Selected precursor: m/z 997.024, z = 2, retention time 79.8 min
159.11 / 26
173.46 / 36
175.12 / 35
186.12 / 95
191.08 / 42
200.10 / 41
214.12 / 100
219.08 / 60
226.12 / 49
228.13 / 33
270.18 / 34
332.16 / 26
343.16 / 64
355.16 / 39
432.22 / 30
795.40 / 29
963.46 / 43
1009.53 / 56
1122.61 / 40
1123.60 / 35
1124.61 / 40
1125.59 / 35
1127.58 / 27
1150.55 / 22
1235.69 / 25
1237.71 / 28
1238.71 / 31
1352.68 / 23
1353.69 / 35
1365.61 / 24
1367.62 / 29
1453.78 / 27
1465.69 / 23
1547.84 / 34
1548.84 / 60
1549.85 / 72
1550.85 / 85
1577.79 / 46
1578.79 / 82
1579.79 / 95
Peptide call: SMLNPGSALLTLSYLGAER
Conf.: 99%
PTMs: none; Formula: C87H145N23O28S; Calculated monoisotopic mass: 1992.0350 Da; Bond coverage: 9 of 18; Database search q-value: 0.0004; From protein: Enoyl-[acyl-carrier-protein] reductase [NADH] FabI (fabI, P0AEK5); Observed mass: 1992.033 Da; Order not shown by the fragments: S1-M2, P5-A8, T11-L12, S13-L15, G16-E18
Assignments:
1550.85	y15 3rd isotope
1549.85	y15 2nd isotope
219.08	b2
1548.84	y15 isotope
1009.53	y9
191.08	a2
1122.61	y10
175.12	y1
1547.84	y15
432.22	y4
795.40	y7
332.16	b3
1235.69	y11

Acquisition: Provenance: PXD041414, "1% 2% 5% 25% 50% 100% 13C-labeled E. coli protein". Organism: Escherichia coli. Experimental condition: material: cells; medium: M9 minimal medium with glucose; extract: TCA-acetone protein extract, FASP tryptic digest; treatment: 13C-glucose labelling; dose: 5% 13C atom abundance. Proteolytic enzyme: trypsin. Fragmentation by HCD; spectra measured on Orbitrap Fusion.